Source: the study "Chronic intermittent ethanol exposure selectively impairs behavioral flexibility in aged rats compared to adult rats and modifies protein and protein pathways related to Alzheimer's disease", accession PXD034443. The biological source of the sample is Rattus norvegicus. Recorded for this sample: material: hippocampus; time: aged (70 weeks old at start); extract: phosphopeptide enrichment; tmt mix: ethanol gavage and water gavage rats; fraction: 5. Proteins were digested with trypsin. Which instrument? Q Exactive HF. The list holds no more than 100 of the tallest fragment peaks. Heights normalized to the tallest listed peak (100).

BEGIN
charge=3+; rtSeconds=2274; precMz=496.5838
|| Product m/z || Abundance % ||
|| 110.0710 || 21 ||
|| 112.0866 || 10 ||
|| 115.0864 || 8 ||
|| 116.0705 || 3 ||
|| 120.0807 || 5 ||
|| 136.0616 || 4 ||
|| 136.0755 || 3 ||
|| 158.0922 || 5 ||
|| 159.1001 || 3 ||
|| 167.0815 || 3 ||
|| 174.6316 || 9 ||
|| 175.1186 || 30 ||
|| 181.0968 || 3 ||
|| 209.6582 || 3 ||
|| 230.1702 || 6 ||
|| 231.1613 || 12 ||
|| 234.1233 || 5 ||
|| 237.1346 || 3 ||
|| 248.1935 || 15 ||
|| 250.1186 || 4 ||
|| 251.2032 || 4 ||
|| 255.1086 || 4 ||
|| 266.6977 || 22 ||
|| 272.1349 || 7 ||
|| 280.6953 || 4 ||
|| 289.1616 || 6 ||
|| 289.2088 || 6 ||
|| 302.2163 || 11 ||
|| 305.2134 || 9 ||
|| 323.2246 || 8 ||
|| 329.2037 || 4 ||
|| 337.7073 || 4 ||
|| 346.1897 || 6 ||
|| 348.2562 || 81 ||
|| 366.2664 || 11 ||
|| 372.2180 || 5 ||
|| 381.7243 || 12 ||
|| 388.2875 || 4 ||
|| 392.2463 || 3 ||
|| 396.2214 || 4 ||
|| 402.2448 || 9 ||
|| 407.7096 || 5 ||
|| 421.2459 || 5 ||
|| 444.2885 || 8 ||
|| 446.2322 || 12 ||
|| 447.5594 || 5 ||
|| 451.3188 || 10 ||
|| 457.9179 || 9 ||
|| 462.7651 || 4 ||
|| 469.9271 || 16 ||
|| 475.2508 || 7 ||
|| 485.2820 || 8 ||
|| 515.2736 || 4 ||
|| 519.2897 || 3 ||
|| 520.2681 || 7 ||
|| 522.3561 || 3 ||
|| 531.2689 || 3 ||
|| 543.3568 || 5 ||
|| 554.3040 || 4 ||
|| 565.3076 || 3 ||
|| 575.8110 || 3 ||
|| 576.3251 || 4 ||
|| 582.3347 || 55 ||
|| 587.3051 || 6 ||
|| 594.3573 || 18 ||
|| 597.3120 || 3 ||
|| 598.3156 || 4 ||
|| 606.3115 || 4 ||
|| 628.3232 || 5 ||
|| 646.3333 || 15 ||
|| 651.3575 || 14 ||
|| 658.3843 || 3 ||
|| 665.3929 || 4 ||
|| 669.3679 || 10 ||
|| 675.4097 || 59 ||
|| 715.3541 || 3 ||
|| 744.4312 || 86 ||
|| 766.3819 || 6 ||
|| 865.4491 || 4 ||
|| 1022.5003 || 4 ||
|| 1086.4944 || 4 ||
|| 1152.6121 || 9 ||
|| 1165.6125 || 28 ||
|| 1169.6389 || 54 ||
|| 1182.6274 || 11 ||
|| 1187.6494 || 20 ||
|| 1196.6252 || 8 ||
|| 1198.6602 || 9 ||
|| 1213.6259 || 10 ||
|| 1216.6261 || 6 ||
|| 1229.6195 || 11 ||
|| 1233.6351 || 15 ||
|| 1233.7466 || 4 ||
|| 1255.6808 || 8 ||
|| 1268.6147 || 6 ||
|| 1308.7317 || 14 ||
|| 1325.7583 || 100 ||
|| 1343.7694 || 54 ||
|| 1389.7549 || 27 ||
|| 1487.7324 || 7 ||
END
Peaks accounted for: b_4-H3PO4 = 744.4312, b_3 = 675.4097, y_5-CH4SO = 582.3347, y_1 = 175.1186, y_5 = 646.3333, b_1²⁺ = 231.1613, imm R-NH3 = 112.0866, y_3 = 402.2448, cleaved tag = 305.2134, y_4-CH4SO = 485.2820, parent = 1487.7324, parent-CH4SO³⁺ = 475.2508, y_2-NH3 = 272.1349, y_2 = 289.1616, b_5-H3PO4²⁺ = 421.2459, b_2-NH3 = 543.3568, y_1-NH3 = 158.0922, b_2²⁺ = 280.6953, b_3-H2O²⁺ = 329.2037, b_6 = 1086.4944, b_6-CH4SO = 1022.5003, y_6-H3PO4 = 715.3541, y_4-H2O = 531.2689, b_3-NH3 = 658.3843
Best match: [TMTpro]-RVDS[Phospho]PM[Oxidation]LNR
Confidence: confident, 99%
Formula: C52[13C]7H104N17[15N]2O21PS; Monoisotopic mass: 1486.7288 Da; Share of listed intensity explained: 30%; Backbone bonds with an ion: 7 of 8; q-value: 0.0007